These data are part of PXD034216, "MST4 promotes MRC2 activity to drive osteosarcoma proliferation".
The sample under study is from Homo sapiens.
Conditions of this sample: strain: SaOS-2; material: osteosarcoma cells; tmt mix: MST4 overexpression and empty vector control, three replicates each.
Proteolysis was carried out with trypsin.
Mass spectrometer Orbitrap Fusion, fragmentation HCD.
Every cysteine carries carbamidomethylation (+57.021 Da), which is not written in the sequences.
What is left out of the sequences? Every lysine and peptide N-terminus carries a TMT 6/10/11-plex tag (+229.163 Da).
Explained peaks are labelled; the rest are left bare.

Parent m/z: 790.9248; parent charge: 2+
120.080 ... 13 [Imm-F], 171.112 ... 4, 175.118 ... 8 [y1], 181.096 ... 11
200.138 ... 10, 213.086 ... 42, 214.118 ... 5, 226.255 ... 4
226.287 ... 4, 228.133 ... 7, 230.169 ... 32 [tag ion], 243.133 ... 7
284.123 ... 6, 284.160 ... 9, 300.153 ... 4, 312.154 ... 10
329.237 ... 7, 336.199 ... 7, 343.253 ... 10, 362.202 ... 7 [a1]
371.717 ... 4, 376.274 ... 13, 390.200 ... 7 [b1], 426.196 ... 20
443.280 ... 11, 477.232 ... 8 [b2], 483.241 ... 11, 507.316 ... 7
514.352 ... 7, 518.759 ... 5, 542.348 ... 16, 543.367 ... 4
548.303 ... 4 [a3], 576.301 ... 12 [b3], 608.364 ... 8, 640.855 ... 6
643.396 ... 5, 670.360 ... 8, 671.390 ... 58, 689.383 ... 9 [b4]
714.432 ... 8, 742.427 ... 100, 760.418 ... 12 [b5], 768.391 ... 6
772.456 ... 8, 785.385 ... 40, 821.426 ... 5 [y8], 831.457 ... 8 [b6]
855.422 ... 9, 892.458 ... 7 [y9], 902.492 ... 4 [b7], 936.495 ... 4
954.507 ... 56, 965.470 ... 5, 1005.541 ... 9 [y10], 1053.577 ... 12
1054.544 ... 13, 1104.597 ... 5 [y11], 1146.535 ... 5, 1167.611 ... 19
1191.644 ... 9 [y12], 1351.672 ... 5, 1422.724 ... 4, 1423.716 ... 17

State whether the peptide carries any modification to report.
No, there is none to report.

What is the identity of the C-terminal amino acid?
Arginine, symbol R.

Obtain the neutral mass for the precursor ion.
(m/z − 1.00728) × 2 = 1579.835 Da.

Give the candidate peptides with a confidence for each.
CSVLAAANSVFGR (99%)